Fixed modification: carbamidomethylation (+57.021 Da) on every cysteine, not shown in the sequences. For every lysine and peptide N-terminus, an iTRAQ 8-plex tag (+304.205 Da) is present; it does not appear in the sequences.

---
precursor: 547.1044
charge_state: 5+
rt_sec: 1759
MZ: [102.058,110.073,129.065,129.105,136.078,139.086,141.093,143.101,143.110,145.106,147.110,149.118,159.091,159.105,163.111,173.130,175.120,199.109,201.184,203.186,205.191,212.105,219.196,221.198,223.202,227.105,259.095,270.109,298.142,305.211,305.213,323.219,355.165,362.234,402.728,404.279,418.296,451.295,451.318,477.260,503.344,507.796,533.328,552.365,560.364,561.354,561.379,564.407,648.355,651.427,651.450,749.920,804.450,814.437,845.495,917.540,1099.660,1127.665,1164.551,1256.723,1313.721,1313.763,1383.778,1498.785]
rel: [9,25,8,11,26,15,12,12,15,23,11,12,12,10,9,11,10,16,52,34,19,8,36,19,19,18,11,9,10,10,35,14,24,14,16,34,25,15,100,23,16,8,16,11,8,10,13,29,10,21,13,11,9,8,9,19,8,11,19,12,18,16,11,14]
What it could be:
#1 LDDRIPLEGANEPEQVSLK 0.99
Modifications: only the fixed ones
Molecular formula: C105[13C]14H199N31[15N]2O39
Precursor error: -5.7 ppm
Cleavages seen: 14 of 18
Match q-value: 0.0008
Protein match: Glucagon / GIP / secretin / VIP family domain-containing protein (CIB4, A0ABI7Y6M4)
Protein positions: 100-118
Taxon: Felis catus
Order taken from the database: A10-N11, P13-V16
Labelled peaks:
* 451.318 = y1
* 305.213 = cleaved tag
* 564.407 = y2
* 418.296 = b1
* 651.427 = y3
* 917.540 = b5
* 1313.721 = b9
* 402.728 = b4^2+
* 533.328 = b2
* 1256.723 = b8
* 749.920 = b11^2+
* 1127.665 = b7
* 648.355 = b3
* 804.450 = b4
* 814.437 = b12^2+
* 507.796 = b6^2+

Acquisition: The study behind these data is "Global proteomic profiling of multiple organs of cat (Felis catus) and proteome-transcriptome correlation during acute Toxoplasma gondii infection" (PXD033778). This sample is of Felis catus origin. Experimental condition: time: 7 days post-infection. Proteolysis was carried out with trypsin. The measurements were made on TripleTOF 5600.